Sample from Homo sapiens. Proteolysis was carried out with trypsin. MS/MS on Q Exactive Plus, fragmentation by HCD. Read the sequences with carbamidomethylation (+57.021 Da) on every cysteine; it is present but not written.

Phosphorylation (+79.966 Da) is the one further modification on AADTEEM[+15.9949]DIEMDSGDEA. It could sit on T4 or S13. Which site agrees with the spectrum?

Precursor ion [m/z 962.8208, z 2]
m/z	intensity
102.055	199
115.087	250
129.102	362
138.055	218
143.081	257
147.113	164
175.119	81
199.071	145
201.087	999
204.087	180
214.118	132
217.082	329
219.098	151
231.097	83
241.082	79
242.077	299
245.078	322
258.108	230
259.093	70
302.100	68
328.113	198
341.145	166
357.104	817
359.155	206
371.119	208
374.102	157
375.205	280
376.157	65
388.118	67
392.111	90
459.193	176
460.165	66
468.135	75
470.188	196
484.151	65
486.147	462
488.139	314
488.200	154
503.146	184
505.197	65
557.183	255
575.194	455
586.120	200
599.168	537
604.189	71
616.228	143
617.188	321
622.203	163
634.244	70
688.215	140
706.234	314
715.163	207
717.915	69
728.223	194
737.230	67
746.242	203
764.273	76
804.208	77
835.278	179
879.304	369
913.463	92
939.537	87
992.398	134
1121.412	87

S13 is the modified position, so the peptide reads AADTEEM[+15.9949]DIEMDS[+79.9663]GDEA. Take b4 at 359.155, b5 at 488.200 and b8 at 879.304: this evidence fits S13 and not T4.

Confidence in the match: very strong, 99%
Identified fragments: 102.055 E immonium, 115.087 a2, 143.081 b2, 201.087 y2-18, 219.098 y2, 258.108 b3, 302.100 int. GDE, 341.145 b4-18, 359.155 b4, 374.102 int. EM[+15.9949]D-18, 392.111 int. EM[+15.9949]D, 460.165 y5-98, 470.188 b5-18, 488.200 b5, 505.197 int. EM[+15.9949]DI, 575.194 y6-98, 706.234 y7-98, 764.273 b7, 804.208 y7, 835.278 y8-98, 879.304 b8, 992.398 b9, 1121.412 b10